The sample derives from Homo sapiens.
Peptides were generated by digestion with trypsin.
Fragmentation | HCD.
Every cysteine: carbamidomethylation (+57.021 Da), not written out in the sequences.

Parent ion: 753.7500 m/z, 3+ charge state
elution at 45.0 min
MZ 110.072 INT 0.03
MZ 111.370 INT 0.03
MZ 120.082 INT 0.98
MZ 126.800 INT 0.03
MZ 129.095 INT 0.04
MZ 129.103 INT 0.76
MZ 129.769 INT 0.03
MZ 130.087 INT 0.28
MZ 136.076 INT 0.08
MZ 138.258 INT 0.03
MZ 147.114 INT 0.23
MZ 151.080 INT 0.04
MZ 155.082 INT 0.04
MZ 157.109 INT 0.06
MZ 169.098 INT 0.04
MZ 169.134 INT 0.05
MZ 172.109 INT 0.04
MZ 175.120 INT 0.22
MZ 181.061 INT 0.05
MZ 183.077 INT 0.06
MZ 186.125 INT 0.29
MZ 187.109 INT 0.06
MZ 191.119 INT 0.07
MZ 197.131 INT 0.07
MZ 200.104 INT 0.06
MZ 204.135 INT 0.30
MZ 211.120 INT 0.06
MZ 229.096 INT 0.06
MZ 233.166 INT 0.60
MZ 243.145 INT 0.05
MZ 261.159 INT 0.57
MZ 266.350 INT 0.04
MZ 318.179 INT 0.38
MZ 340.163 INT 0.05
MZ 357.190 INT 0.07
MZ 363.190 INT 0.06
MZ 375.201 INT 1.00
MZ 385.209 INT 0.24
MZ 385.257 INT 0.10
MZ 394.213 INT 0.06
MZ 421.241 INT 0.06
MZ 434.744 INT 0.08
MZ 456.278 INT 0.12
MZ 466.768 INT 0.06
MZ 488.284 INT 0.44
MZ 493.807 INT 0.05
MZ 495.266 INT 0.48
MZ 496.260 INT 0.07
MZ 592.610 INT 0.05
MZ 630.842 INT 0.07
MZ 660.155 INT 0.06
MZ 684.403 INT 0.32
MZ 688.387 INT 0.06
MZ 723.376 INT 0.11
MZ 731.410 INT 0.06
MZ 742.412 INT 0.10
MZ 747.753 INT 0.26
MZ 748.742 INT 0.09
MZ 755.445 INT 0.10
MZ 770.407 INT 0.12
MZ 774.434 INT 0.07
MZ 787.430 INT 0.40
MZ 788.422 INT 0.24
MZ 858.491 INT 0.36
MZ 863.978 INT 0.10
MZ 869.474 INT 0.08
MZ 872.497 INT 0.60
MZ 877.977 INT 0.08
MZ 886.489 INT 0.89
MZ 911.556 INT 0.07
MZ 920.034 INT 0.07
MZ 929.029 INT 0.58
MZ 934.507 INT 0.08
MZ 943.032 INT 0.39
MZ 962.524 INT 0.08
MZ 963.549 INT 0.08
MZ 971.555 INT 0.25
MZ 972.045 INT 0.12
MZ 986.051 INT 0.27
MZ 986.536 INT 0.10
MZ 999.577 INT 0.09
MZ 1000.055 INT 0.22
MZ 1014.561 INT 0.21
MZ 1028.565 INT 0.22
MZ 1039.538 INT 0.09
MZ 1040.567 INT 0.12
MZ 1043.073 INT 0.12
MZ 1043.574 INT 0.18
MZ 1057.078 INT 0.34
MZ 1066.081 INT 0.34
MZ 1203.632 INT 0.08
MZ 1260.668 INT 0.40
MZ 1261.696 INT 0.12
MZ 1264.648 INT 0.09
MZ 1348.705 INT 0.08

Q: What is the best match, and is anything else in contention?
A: {"QAARFVNVLGYERAPVIGGGGK": "very strong"}

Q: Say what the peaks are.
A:
- 147.114: y1
- 204.135: y2
- 261.159: y3
- 318.179: y4
- 375.201: y5
- 488.284: y6
- 684.403: y8
- 755.445: y9
- 911.556: y10
- 456.278: y10(2+)
- 1203.632: y12
- 1260.668: y13
- 630.842: y13(2+)
- 1066.081: y21(2+)
- 200.104: b2
- 787.430: b7
- 394.213: b7(2+)
- 886.489: b8
- 999.577: b9
- 1348.705: b12
- 788.422: b14(2+)
- 943.032: b17(2+)
- 971.555: b18(2+)
- 1000.055: b19(2+)
- 1028.565: b20(2+)
- 1057.078: b21(2+)
- 129.103: y1-H2O
- 130.087: y1-NH3
- 186.125: y2-H2O
- 187.109: y2-NH3
- 151.080: y4-NH3(2+)
- 986.051: y19-H2O(2+)
- 986.536: y19-NH3(2+)
- 183.077: b2-NH3
- 770.407: b7-NH3
- 385.209: b7-H2O(2+)
- 869.474: b8-NH3
- 434.744: b8-H2O(2+)
- 877.977: b16-NH3(2+)
- 934.507: b17-NH3(2+)
- 962.524: b18-H2O(2+)
- 172.109: a2
- 243.145: a3
- 747.753: prec-H2O(3+)
- 169.098: AP internal
- 169.134: PV-CO internal
- 197.131: PV internal
- 229.096: GGGG internal
- 357.190: ERA internal
- 120.082: imm(F)
- 136.076: imm(Y)

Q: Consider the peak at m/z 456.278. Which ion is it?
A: The peak at m/z 456.278 belongs to y10(2+), i.e. the last 10 residues (RAPVIGGGGK), charge 2+.

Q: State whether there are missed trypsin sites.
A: 2, namely after R4 and R13.